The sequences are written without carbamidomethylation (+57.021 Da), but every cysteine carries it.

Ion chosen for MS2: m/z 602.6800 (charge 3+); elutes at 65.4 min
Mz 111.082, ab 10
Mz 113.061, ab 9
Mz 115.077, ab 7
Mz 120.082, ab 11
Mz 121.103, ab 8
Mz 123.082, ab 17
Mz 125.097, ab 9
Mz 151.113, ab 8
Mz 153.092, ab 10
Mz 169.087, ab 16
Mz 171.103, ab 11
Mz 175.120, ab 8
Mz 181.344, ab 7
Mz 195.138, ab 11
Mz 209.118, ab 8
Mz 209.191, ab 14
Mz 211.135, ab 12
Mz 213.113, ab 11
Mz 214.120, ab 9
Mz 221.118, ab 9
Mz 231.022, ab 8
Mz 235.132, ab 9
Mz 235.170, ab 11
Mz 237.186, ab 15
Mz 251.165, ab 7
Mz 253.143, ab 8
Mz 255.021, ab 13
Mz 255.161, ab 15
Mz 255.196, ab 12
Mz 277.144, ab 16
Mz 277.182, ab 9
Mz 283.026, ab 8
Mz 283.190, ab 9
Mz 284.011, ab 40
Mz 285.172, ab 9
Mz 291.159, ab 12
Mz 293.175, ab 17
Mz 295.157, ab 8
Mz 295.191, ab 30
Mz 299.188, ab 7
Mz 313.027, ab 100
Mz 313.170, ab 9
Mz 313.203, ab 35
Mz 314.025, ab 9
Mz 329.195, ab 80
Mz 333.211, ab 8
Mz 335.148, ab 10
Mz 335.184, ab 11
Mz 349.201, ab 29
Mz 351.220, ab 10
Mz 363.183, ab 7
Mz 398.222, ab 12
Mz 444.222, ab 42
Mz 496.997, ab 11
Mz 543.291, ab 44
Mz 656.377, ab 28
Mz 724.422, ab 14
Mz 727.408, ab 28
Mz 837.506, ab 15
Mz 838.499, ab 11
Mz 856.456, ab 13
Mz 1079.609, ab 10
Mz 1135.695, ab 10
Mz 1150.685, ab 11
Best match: VNFIHLILEALVDGPR (0.90)
PTMs: none | Chemical formula: C84H136N22O22 | Mass error: -1.0 ppm | Bonds covered: 10 of 15 | From protein: Inactive glycosyltransferase 25 family member 3 (CERCAM, Q5T4B2) | Residues: 285-300 | Precursor neutral mass: 1805.018 Da | Order not shown by the fragments: V1-N2, F3-L6, G14-P15
Assignments: 120.08 (F immonium); 175.12 (y1+); 214.12 (b2+); 329.20 (y3+); 398.22 (internal-FIH); 444.22 (y4+); 543.29 (y5+); 656.38 (y6+); 724.42 (b6+); 727.41 (y7+); 837.51 (b7+); 856.46 (y8+); 1150.69 (b10+)

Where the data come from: Sample: Homo sapiens. Digestion was done with trypsin. Precursor fragmentation: HCD.